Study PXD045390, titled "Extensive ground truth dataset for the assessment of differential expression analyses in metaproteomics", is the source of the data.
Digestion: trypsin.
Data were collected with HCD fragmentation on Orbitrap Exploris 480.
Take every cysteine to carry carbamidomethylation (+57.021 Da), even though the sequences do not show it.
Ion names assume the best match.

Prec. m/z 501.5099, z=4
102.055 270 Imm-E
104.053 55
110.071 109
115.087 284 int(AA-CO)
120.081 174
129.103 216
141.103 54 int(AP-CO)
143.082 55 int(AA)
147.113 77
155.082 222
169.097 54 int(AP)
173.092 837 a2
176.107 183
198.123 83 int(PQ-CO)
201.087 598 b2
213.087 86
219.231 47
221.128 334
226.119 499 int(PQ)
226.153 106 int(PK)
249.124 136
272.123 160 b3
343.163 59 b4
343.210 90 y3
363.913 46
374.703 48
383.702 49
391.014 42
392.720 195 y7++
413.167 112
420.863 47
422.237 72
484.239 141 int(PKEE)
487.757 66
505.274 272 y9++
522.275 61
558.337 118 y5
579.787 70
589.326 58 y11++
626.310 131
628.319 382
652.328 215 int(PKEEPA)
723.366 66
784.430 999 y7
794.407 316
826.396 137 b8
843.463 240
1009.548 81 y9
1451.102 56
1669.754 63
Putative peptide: AEAAPKEEPAPQPESKPAR (90%)
Calculated monoisotopic mass: 2002.0120 Da
Error: -0.7 ppm
Bond coverage: 8 of 18
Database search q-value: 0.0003
Measured neutral mass: 2002.010 Da